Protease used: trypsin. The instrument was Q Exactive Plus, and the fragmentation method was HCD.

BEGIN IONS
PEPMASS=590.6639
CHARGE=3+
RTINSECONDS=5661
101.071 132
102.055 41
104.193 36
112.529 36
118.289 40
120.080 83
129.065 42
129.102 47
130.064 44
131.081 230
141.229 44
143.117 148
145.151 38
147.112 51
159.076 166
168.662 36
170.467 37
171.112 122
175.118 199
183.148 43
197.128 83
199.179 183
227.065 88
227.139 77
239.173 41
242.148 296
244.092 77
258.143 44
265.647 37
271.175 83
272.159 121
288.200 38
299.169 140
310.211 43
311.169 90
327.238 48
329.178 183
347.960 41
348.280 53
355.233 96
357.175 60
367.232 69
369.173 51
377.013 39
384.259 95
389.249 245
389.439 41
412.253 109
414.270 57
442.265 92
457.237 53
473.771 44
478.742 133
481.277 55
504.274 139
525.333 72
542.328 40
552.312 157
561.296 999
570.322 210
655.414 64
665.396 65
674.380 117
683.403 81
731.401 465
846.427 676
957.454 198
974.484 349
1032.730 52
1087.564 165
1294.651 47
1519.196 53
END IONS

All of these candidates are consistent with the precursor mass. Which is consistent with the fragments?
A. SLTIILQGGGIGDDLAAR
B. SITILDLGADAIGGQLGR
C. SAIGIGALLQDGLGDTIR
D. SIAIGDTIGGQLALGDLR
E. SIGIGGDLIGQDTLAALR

The answer is C, SAIGIGALLQDGLGDTIR. Series b and y, matched ions: 1 for A, 1 for B, 16 for C, 4 for D and 3 for E.

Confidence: 99%
Assignments: 101.071 is Imm-Q, 129.065 is internal GA, 131.081 is a2, 143.117 is internal IG-CO, 159.076 is b2, 171.112 is internal IG, 175.118 is y1, 242.148 is internal LQ, 244.092 is internal QD, 271.175 is y2-NH3, 272.159 is b3, 288.200 is y2, 299.169 is internal GIGA, 311.169 is b4-H2O, 329.178 is b4, 355.233 is internal LLQ, 357.175 is internal LQD, 389.249 is y3, 414.270 is a5, 442.265 is b5, 478.742 is y9-H2O++, 481.277 is b6-H2O, 504.274 is y4, 542.328 is a7, 552.312 is b7-H2O, 561.296 is y5, 570.322 is b7, 655.414 is a8, 665.396 is b8-H2O, 674.380 is y6, 683.403 is b8, 731.401 is y7, 846.427 is y8, 957.454 is y9-NH3, 974.484 is y9, 1087.564 is y10